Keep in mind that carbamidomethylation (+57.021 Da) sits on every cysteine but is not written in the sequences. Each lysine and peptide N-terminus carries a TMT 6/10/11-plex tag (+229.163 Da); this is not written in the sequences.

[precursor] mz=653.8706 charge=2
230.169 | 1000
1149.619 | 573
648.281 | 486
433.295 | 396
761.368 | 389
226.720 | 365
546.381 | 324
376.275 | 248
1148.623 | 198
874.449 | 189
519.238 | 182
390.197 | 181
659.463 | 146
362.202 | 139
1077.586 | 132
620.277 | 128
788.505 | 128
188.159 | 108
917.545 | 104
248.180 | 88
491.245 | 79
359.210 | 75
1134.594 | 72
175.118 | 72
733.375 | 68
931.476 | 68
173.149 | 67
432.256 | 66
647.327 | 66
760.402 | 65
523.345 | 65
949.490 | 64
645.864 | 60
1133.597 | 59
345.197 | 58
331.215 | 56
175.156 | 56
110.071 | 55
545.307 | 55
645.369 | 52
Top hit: CEEILGK - very high, 99%
Mods: only the fixed ones
Elemental formula: C51[13C]8H101N11[15N]2O17S
Monoisotopic mass: 1305.7368 Da
Mass error: -7.8 ppm
Bonds covered: 6 of 6
Neutral mass: 1305.727 Da
Stretches of unproven order: none
Assignments: 230.169 -> tag ion | 648.281 -> b3 | 433.295 -> y2 | 761.368 -> b4 | 546.381 -> y3 | 376.275 -> y1 | 874.449 -> b5 | 519.238 -> b2 | 390.197 -> b1 | 659.463 -> y4 | 362.202 -> a1 | 788.505 -> y5 | 917.545 -> y6 | 491.245 -> a2 | 733.375 -> a4 | 931.476 -> b6 | 645.864 -> precursor-NH3(2+) M+1 | 645.369 -> precursor-NH3(2+)

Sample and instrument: Biological source: Arabidopsis thaliana. The sample: material: whole seedlings. Enzymatic digestion was performed using trypsin. Instrument: Q Exactive (fragmentation by HCD).